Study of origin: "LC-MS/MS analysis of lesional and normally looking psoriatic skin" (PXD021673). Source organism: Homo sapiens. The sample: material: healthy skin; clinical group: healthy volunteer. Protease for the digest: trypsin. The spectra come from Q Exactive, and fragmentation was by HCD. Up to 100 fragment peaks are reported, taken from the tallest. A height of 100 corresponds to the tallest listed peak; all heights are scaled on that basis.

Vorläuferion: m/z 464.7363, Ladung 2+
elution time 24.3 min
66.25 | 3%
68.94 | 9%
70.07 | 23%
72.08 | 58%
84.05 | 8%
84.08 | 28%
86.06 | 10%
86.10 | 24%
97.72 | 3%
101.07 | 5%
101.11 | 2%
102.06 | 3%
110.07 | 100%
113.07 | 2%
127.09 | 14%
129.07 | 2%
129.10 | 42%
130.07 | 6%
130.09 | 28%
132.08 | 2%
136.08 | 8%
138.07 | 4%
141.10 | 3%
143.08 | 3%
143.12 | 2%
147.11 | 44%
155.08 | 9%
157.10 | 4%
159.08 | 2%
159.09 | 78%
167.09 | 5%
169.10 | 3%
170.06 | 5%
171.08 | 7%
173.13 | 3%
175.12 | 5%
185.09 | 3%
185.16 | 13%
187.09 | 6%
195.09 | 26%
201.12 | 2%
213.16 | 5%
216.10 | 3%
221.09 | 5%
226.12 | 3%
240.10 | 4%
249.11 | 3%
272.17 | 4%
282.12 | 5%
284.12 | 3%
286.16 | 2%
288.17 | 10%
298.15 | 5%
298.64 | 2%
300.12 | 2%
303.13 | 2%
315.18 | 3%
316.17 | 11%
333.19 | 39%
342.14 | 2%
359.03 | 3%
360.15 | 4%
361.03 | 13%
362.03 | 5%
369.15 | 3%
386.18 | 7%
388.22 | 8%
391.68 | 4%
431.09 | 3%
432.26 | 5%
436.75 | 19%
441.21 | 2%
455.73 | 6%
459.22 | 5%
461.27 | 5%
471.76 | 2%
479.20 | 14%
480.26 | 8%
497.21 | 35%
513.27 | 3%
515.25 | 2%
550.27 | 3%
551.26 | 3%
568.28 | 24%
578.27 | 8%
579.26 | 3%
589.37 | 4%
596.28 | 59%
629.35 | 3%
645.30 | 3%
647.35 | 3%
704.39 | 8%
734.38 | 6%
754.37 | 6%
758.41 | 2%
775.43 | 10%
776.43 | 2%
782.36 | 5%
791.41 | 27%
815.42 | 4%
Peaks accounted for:
147.11	y1
333.19	y2
432.26	y3
647.35	y5
734.38	y6
791.41	y7
195.09	b2
282.12	b3
369.15	b4
497.21	b5
249.11	b5++
596.28	b6
298.64	b6++
782.36	b7
391.68	b7++
129.10	y1-H2O
130.09	y1-NH3
315.18	y2-H2O
316.17	y2-NH3
629.35	y5-H2O
479.20	b5-H2O
240.10	b5-H2O++
578.27	b6-H2O
579.26	b6-NH3
167.09	a2
568.28	a6
754.37	a7
455.73	p-H2O++
216.10	int. SQ
286.16	int. VW
303.13	int. SSQ
360.15	int. GSSQ
72.08	V immonium
84.05	Q-NH3 immonium
84.08	K-NH3 immonium
101.07	Q immonium
101.11	K immonium
110.07	H immonium
159.09	W immonium
Match: HGSSQVWK
Estimated probability: 99%
Theoretical neutral mass: 927.4563 Da
Precursor error: +1.9 ppm
Matched intensity: 67%
Source protein: Filaggrin-2 (FLG2, Q5D862)
Neutral mass: 927.458 Da